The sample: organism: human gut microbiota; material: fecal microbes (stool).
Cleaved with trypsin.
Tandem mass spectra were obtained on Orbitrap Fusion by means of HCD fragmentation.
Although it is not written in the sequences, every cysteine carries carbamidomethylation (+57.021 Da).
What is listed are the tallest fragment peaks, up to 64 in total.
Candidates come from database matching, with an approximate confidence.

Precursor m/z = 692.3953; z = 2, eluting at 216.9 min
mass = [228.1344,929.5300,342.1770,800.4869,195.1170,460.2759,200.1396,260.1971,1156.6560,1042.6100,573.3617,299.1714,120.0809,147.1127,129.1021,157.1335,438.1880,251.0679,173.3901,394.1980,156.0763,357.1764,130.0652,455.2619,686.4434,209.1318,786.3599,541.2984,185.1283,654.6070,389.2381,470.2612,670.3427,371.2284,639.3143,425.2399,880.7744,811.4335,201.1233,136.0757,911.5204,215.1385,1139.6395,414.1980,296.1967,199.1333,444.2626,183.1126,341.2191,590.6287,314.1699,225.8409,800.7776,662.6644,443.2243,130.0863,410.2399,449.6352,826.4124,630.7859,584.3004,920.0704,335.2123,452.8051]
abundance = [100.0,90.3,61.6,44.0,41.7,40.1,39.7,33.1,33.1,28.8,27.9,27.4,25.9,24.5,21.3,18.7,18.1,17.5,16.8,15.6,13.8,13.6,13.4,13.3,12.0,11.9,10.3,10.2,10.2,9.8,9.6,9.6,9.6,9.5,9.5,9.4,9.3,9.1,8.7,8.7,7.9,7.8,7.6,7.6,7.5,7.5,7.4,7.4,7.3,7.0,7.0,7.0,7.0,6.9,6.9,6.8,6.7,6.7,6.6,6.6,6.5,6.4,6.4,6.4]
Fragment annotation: 147.11 = y1 +K, 260.20 = y2 +I, 389.24 = y3 +E, 460.28 = y4 +A, 573.36 = y5 +I, 686.44 = y6 +I, 800.49 = y7 +N, 929.53 = y8 +E, 1042.61 = y9 +I, 1156.66 = y10 +N, 228.13 = b2 +[+43.0058]-AL, 342.18 = b3 +N, 455.26 = b4 +I, 584.30 = b5 +E, 811.43 = b7 +NI, 129.10 = y1-H2O, 130.09 = y1-NH3, 371.23 = y3-H2O, 335.21 = y6-NH3++, 911.52 = y8-H2O, 1139.64 = y10-NH3, 200.14 = a2, 157.13 = internal IA-CO, 185.13 = internal IA, 314.17 = internal IAE, 341.22 = internal LNI, 357.18 = internal NIE, 470.26 = internal LNIE
Top candidate: [+43.0058]-ALNIENIIAEIK - 0.85
Modifications: carbamylation on the N-terminus
Elemental formula: C61H106N16O20
Calculated mass: 1382.7769 Da
Error: -0.6 ppm
Intensity explained: 63%
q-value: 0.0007
Precursor neutral mass: 1382.776 Da
Order not shown by the fragments: A1-L2